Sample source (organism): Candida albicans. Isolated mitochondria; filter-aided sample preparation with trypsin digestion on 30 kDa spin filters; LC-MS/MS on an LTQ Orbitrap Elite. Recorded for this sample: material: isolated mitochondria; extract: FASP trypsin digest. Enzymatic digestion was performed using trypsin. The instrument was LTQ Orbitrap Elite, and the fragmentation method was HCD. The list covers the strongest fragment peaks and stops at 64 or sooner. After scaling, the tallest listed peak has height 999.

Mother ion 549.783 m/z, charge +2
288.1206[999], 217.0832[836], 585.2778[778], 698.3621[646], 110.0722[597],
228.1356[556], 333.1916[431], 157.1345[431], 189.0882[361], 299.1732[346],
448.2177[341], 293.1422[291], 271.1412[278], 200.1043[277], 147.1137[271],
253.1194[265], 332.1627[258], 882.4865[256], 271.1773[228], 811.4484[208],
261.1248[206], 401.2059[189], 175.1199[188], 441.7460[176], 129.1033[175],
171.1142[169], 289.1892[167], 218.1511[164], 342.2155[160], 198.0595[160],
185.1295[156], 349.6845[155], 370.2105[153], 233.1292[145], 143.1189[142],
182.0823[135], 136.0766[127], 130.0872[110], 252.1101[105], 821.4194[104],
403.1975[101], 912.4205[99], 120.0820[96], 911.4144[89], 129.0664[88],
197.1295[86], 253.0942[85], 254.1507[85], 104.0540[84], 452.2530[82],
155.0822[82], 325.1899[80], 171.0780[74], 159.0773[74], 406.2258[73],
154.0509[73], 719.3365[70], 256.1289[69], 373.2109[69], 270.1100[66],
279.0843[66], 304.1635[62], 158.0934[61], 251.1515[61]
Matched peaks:
mz,ion
110.0722,immonium H
157.1345,AL-28 internal
158.0934,y1-17
159.0773,TG internal
175.1199,y1
185.1295,AL internal
189.0882,a2
217.0832,b2
251.1515,LH internal
253.0942,HD internal
270.1100,b3-18
288.1206,b3
293.1422,y5^2
333.1916,y3
349.6845,y6^2
373.2109,a4
401.2059,b4
406.2258,y7^2
441.7460,y8^2
448.2177,y4
585.2778,y5
698.3621,y6
811.4484,y7
882.4865,y8
First choice: SEALLHDTGR [almost certain]
Elemental formula: C45H75N15O17 | Theoretical neutral mass: 1097.5465 Da | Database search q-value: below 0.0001 | Protein: Thioesterase domain-containing protein (CAALFM_C504770WA, Q5AK57) | Protein's organism: Candida albicans | Observed mass: 1097.551 Da